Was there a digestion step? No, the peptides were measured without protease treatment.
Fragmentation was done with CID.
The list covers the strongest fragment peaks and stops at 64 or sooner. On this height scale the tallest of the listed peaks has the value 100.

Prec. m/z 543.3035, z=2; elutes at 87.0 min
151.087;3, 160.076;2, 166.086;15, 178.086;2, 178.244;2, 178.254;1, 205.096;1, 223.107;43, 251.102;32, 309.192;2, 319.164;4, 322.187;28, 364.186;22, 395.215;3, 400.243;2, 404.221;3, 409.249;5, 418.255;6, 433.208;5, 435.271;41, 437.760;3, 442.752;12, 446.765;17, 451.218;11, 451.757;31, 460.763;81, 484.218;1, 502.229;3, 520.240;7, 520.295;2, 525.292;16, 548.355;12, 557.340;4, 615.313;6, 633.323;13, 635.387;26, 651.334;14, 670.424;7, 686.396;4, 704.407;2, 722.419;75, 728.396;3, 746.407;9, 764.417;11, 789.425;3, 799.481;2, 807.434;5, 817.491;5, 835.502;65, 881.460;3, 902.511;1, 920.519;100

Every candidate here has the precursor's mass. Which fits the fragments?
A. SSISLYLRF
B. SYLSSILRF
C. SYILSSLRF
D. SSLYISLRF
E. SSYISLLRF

Choose B, SYLSSILRF. Match counts for b and y ions: 7 for A, 15 for B, 12 for C, 9 for D and 10 for E.

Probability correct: 0.99
Peak labels: y1 = 166.086, y2 = 322.187, y3 = 435.271, y4 = 548.355, y5 = 635.387, y6 = 722.419, y7 = 835.502, y7²⁺ = 418.255, b2 = 251.102, b3 = 364.186, b4 = 451.218, b6 = 651.334, b7 = 764.417, b8 = 920.519, b8²⁺ = 460.763, y5-H2O²⁺ = 309.192, y6-H2O = 704.407, y7-H2O = 817.491, y7-H2O²⁺ = 409.249, b4-H2O = 433.208, b5-H2O = 520.240, b6-H2O = 633.323, b7-H2O = 746.407, b8-H2O = 902.511, b8-H2O²⁺ = 451.757, a2 = 223.107